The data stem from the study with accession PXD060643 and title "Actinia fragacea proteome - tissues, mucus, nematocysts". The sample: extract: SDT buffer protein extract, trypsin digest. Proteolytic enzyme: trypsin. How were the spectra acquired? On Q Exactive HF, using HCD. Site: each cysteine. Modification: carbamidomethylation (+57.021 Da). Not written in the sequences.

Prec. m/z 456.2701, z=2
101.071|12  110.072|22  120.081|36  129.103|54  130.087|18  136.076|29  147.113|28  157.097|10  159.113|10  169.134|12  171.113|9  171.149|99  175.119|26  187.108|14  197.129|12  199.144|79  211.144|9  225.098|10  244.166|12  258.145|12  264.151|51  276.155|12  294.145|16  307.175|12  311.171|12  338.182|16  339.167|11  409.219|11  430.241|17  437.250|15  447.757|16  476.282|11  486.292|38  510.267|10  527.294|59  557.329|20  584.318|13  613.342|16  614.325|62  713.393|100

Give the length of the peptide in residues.
9 amino acid residues.

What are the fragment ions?
175.119 y1; 430.241 y4; 527.294 y5; 264.151 y5 2+; 614.325 y6; 713.393 y7; 199.144 b2; 510.267 y5-NH3; 171.149 a2; 447.757 prec-NH3 2+; 159.113 VS-CO internal; 187.108 VS internal

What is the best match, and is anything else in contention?
VVVSPPTGR, probability 0.99